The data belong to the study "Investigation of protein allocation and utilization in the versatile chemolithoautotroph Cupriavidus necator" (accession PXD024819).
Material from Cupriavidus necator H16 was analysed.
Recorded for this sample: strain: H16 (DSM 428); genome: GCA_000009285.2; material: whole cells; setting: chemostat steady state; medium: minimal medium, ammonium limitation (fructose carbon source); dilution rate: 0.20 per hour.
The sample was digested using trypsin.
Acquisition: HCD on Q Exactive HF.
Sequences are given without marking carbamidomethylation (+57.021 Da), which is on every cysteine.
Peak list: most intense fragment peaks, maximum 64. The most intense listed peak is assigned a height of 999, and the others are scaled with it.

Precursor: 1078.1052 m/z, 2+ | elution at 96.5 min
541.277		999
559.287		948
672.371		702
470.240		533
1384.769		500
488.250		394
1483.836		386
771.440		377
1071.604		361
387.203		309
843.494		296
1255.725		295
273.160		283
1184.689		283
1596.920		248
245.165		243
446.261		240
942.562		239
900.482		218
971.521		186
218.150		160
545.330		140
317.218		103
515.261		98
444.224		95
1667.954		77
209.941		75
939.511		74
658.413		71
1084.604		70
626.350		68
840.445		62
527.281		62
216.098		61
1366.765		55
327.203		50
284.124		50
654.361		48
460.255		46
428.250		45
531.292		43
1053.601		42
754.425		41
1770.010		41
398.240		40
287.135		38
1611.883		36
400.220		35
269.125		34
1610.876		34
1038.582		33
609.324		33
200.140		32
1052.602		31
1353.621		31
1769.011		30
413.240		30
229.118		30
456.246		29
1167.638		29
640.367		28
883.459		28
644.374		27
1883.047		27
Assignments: 218.15 [y2 +AK]; 317.22 [y3 +V]; 446.26 [y4 +E]; 545.33 [y5 +V]; 658.41 [y6 +L]; 843.49 [y8 +AN]; 942.56 [y9 +V]; 1071.60 [y10 +E]; 1184.69 [y11 +L]; 1255.73 [y12 +A]; 1384.77 [y13 +E]; 1483.84 [y14 +V]; 1596.92 [y15 +L]; 1667.95 [y16 +A]; 1769.01 [y17 +T]; 1883.05 [y18 +N]; 273.16 [b2 +(+26.02)-VF]; 387.20 [b3 +N]; 488.25 [b4 +T]; 559.29 [b5 +A]; 672.37 [b6 +L]; 771.44 [b7 +V]; 900.48 [b8 +E]; 971.52 [b9 +A]; 1084.60 [b10 +L]; 1610.88 [b15]; 200.14 [y2-H2O]; 428.25 [y4-H2O]; 1053.60 [y10-H2O]; 1366.77 [y13-H2O]; 470.24 [b4-H2O]; 541.28 [b5-H2O]; 654.36 [b6-H2O]; 883.46 [b8-NH3]; 245.17 [a2]; 460.26 [a4]; 531.29 [a5]; 644.37 [a6]; 216.10 [int(NT)]; 229.12 [int(VE)]; 269.13 [int(NTA-H2O)]; 287.14 [int(NTA)]; 327.20 [int(NLV)]; 398.24 [int(VANL)]; 400.22 [int(NTAL)]; 413.24 [int(ALVE)]; 456.25 [int(NLVE)]; 1611.88 [b15 isotope]; 1770.01 [y17 isotope]
Sequence: (+26.02)-VFNTALVEALEVANLVEVAK
Match probability: 90%
PTMs: an acetaldehyde adduct on the N-terminus
Bond coverage: 16 of 19
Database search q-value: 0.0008
Protein match: Succinate dehydrogenase flavoprotein subunit (sdhA, Q0K8F9)
Position in protein: 509-528
Organism: Cupriavidus necator
Residues the ladder does not order: V1-F2, A13-N14, A19-K20